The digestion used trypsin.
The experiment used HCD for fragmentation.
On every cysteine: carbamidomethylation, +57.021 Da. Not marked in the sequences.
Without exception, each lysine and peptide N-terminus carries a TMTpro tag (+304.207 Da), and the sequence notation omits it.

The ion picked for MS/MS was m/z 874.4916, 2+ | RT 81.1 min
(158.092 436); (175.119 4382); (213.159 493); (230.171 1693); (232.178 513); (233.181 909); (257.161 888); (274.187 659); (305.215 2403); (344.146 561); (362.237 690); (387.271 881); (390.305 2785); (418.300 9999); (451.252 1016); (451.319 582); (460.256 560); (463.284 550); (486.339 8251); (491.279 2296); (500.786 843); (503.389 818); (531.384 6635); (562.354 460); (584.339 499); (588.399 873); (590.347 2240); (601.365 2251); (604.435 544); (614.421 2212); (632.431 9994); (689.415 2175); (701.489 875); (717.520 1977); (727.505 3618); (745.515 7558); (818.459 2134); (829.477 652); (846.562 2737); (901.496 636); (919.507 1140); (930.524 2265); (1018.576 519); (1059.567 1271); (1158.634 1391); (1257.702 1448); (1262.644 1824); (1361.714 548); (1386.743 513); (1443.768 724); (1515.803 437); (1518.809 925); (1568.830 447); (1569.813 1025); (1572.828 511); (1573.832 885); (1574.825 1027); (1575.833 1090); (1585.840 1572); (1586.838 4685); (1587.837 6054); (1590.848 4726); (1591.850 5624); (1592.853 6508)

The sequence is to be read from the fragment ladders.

The precursor sits at m/z 874.4916 with charge 2+, so the neutral mass is 1746.969 Da.

From the C-terminus, the y series, with water plus one proton (19.018) as its origin:
y1 175.119: +156.101 = R
y2 274.187: +99.068 = V
y3 387.271: +113.084 = L/I
y4 486.339: +99.068 = V
y5 601.365: +115.026 = D
y7 829.477: +228.112 = a gap, perhaps D + L/I, or E + V, or M + P
y8 930.524: +101.047 = T
y9 1059.567: +129.043 = E
y10 1158.634: +99.067 = V
y11 1257.702: +99.068 = V
y12 1386.743: +129.041 = E
Interval from the last y ion to the full peptide (MH+): 361.23 = G with the terminal +304.21

b-ion series, N-terminus onward, starting at 1.007 (a proton):
b1 362.237: +361.230 = G with the terminal +304.21
b2 491.279: +129.042 = E
b3 590.347: +99.068 = V
b4 689.415: +99.068 = V
b5 818.459: +129.044 = E
b6 919.507: +101.048 = T
b7 1018.576: +99.069 = V
b9 1262.644: +244.068 = a gap, perhaps D + E
b10 1361.714: +99.070 = V
MH+ - H2O - last b ion: 368.25 = residues left unassigned

Across the two ladders, b 1018.576 to the complement of y 601.365: 129.04 = E

The match is GEVVETVEDVIVR (calculated mass 1746.969 Da). The steps do not tell L from I, so the letters chosen there are not shown by the ladders.

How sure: 99%
Peak identities:
ion	m/z
y1-NH3	158.092
y1	175.119
y2-NH3	257.161
y2	274.187
whole tag	305.215
int(VED)	344.146
b1	362.237
y3	387.271
a2	463.284
y4	486.339
b2	491.279
a3	562.354
y5-NH3	584.339
b3	590.347
y5	601.365
b4	689.415
b5	818.459
y7	829.477
b6-H2O	901.496
b6	919.507
y8	930.524
b7	1018.576
y9	1059.567
y10	1158.634
y11	1257.702
b9	1262.644
b10	1361.714
y12	1386.743